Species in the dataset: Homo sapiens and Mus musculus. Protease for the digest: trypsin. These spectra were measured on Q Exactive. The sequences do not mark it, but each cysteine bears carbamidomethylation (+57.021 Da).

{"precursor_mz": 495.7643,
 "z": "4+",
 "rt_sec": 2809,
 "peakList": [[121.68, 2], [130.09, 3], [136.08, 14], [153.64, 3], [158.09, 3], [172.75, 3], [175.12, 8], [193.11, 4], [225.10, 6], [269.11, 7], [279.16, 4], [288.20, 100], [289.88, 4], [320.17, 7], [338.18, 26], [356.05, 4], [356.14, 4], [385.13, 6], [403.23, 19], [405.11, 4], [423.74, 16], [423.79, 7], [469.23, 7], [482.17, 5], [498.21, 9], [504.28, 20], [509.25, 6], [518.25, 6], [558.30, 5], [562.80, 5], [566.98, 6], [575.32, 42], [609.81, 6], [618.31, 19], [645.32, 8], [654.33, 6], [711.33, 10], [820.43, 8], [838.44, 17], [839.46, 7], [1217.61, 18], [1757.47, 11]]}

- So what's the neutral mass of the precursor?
  1979.028 Da, calculated as (m/z − 1.00728) × 4.

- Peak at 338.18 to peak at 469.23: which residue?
  Gap of 131.05 observed, consistent with residue mass 131.04 for methionine (M).

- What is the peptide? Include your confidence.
  ISHMPSRPELSAVATDLR [confident]

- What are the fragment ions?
  158.09 [y1-NH3], 175.12 [y1], 225.10 [int SH], 269.11 [int HM], 279.16 [y5-H2O(2+)], 288.20 [y2], 320.17 [b3-H2O], 338.18 [b3], 356.14 [int SHM], 403.23 [y3], 469.23 [b4], 504.28 [y4], 509.25 [b9-H2O(2+)], 518.25 [b9(2+)], 575.32 [y5], 618.31 [b11(2+)], 645.32 [b12-NH3(2+)], 1217.61 [b11-H2O]

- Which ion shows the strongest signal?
  The ion y2 accounts for m/z 288.20: the last 2 residues (LR), charge 1+.

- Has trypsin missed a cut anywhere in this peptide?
  No missed sites.

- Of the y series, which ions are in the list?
  y1, y2, y3, y4 and y5.